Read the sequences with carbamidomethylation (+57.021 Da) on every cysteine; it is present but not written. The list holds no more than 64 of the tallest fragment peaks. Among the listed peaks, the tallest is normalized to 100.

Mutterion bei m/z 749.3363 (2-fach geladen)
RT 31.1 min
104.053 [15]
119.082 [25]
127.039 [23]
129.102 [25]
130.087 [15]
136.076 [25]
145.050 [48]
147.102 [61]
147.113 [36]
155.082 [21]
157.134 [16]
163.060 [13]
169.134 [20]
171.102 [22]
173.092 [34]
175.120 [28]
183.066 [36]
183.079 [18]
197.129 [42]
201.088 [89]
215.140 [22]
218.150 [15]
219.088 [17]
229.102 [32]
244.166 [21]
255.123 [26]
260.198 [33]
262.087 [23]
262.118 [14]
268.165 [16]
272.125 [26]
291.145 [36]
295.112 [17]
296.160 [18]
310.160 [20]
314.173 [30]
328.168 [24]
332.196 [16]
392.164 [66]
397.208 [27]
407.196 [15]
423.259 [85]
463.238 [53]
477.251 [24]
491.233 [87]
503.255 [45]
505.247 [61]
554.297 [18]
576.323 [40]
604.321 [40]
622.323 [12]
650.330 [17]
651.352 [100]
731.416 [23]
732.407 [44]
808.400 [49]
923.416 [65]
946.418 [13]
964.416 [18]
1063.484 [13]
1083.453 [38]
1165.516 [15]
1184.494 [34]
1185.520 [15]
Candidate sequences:
* EALTCN[Deamidated]GTFGNNAK, probability 0.99
PTMs: deamidation on N6 | Monoisotopic mass: 1496.6566 Da | Error: +1.0 ppm | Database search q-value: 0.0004 | Source protein: Uncharacterized protein (CHLRE_01g025400v5, A0A2K3E6E5) | Location: 998-1011 | Taxon: Chlamydomonas reinhardtii | Precursor neutral mass: 1496.658 Da | Order not shown by the fragments: E1-A2, G7-T8, G10-N11
Explained peaks: 147.113 (y1+); 218.150 (y2+); 332.196 (y3+); 503.255 (y5+); 650.330 (y6+); 808.400 (y8+); 923.416 (y9+); 1083.453 (y10+); 1184.494 (y11+); 201.088 (b2+); 314.173 (b3+); 129.102 (y1-H2O+); 130.087 (y1-NH3+); 183.079 (b2-H2O+); 296.160 (b3-H2O+); 397.208 (b4-H2O+); 173.092 (a2+)

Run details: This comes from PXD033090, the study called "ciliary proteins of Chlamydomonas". The biological material was derived from Chlamydomonas reinhardtii. The sample: strain: 21gr (CC-1690, mt+); genotype: wild type; material: cilia. The protease here was trypsin. Instrument used: Q Exactive HF. Fragmentation used: HCD.